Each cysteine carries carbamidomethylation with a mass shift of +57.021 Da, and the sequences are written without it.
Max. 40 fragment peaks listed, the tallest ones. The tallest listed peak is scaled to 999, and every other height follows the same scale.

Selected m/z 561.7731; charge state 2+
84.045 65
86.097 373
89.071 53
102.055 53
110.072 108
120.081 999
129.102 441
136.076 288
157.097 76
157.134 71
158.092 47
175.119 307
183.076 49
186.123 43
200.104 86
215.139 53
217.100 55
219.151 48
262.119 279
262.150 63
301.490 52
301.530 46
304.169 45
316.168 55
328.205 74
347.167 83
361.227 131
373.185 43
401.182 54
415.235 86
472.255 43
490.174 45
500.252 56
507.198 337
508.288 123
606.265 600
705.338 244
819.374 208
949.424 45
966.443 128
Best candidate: GVFNVVCGDR (99%)
Modified residues: only the fixed ones
Monoisotopic mass: 1121.5288 Da
Mass error: +2.6 ppm
Matched intensity: 66%
Backbone bonds with an ion: 7 of 9
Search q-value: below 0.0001
Protein: Gamma-aminobutyraldehyde dehydrogenase (OGH68_26705, A0ABY6ICG6)
Observed mass: 1121.532 Da
Order not shown by the fragments: G1-V2, G8-D9
Fragment ions: F immonium 120.081, a2 129.102, b2 157.097, y1-NH3 158.092, y1 175.119, FN internal 262.119, b3 304.169, y3 347.167, b4-NH3 401.182, y4-NH3 490.174, b5-NH3 500.252, y4 507.198, y5 606.265, y6 705.338, y7 819.374, y8-NH3 949.424, y8 966.443

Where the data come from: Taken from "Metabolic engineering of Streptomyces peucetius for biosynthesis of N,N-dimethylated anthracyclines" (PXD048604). Sampled organism(s): Streptomyces peucetius subsp. caesius. Enzymatic digestion was performed using trypsin. Instrument and fragmentation method: Q Exactive HF, HCD.